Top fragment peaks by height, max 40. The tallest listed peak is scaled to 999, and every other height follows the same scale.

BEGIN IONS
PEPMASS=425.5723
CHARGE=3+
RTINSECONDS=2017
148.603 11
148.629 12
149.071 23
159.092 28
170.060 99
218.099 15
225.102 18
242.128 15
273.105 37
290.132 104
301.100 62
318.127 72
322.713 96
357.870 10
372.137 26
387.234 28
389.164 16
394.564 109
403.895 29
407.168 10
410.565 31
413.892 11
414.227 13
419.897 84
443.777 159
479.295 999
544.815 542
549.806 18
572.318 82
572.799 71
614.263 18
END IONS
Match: WMALESILRR
ID confidence: 0.99
Mods: none | Precursor mass error: -1.1 ppm | Share of listed intensity explained: 75% | Protein match: Receptor tyrosine-protein kinase erbB-2 (ERBB2, P04626) | Organism: Homo sapiens | Neutral mass: 1273.695 Da | Order not fixed by the main ion series: S6-R10
Fragment assignments: 479.295 is y8++, 544.815 is y9++, 443.777 is y7++, 290.132 is a2, 322.713 is y5++, 419.897 is precursor-NH3+++, 318.127 is b2, 387.234 is y6++, 159.092 is W immonium, 389.164 is b3

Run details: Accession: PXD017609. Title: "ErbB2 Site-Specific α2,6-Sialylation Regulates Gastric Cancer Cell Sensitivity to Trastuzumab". Origin (species): Homo sapiens. Sample details: material: ErbB2 immunoprecipitate, gel band. Peptides were produced with trypsin as the protease. Data were collected with CID fragmentation on Orbitrap Fusion.